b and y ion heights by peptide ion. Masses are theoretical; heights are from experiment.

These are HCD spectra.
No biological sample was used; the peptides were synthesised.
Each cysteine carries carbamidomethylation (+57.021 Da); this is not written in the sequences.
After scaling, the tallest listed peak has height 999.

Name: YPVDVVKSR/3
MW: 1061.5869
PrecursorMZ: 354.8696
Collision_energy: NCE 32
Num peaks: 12
175.119 278 y1
262.151 204 y2
294.695 74 y5^2+
352.208 130 y6^2+
390.246 426 y3
401.743 148 y7^2+
450.269 92 y8^2+
475.219 37 b4
489.314 426 y4
588.383 333 y5
703.410 999 y6
802.478 389 y7

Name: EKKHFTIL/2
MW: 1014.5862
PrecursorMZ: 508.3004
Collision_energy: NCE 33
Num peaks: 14
132.102 840 y1
245.186 999 y2
258.145 91 b2
346.234 45 y3
386.211 182 b6^2+
442.753 568 b7^2+
443.779 250 y7^2+
493.302 68 y4
523.299 114 b4
630.361 227 y5
670.367 318 b5
758.456 386 y6
771.415 568 b6
884.499 250 b7

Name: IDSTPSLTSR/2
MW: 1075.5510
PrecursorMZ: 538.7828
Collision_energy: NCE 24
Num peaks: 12
229.118 330 b2
262.151 10 y2
316.150 70 b3
330.687 180 y6^2+
363.199 40 y3
417.198 80 b4
476.283 20 y4
563.315 40 y5
660.367 999 y6
761.415 80 y7
848.447 440 y8
963.474 200 y9

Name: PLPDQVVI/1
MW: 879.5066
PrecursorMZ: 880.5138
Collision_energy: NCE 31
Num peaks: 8
211.144 390 b2
423.224 160 b4
458.297 70 y4
551.282 639 b5
650.351 999 b6
670.377 779 y6
749.419 380 b7
783.461 80 y7

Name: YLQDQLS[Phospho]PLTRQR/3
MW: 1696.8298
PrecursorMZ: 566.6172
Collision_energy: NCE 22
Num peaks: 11
175.119 40 y1
277.155 629 b2
385.735 290 y6^2+
405.213 160 b3
469.234 190 y7^2+
520.240 70 b4
525.776 160 y8^2+
589.806 50 y9^2+
647.319 839 y10^2+
711.348 999 y11^2+
767.891 410 y12^2+

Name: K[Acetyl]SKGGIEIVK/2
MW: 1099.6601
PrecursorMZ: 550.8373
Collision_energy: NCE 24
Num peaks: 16
147.113 999 y1
246.181 430 y2
258.145 330 b2
359.265 230 y3
371.708 170 b7^2+
422.269 60 y8^2+
428.250 460 b8^2+
465.785 40 y9^2+
477.785 210 b9^2+
613.367 60 b6
715.435 390 y7
742.409 619 b7
843.530 350 y8
855.493 989 b8
930.562 180 y9
954.562 659 b9

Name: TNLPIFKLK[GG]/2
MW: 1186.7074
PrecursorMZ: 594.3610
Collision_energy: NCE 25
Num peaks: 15
216.098 619 b2
261.156 40 y1
329.182 260 b3
374.240 30 y2
426.235 20 b4
430.274 230 y6^2+
486.816 140 y7^2+
502.335 50 y3
539.319 10 b5
649.403 90 y4
686.387 10 b6
762.487 60 y5
859.540 999 y6
927.566 20 b8
972.624 70 y7

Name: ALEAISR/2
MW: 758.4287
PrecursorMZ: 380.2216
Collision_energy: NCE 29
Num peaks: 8
175.119 110 y1
185.128 240 b2
262.151 140 y2
314.171 50 b3
375.235 120 y3
446.272 450 y4
575.315 999 y5
688.399 40 y6

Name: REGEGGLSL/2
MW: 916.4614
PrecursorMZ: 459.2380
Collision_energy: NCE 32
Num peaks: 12
132.102 589 y1
219.134 859 y2
265.122 20 b5^2+
286.151 20 b2
293.633 20 b6^2+
343.172 10 b3
393.691 130 b8^2+
472.215 110 b4
529.237 90 b5
586.258 959 b6
699.342 999 b7
786.374 470 b8

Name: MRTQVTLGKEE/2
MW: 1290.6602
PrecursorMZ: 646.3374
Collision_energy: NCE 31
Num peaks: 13
148.060 48 y1
277.103 95 y2
405.198 143 y3
462.219 285 y4
508.289 95 b9^2+
572.811 999 b10^2+
575.304 48 y5
616.324 238 b5
676.351 95 y6
717.371 285 b6
830.455 619 b7
887.477 619 b8
1015.572 333 b9

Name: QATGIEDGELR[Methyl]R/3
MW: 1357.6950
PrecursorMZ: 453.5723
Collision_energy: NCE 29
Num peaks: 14
175.119 100 y1
200.103 50 b2
229.664 130 y3^2+
322.696 819 y5^2+
380.209 230 y6^2+
444.730 929 y7^2+
458.320 20 y3
501.272 370 y8^2+
529.783 999 y9^2+
580.307 979 y10^2+
592.799 40 b11^2+
615.826 200 y11^2+
644.384 10 y5
759.411 10 y6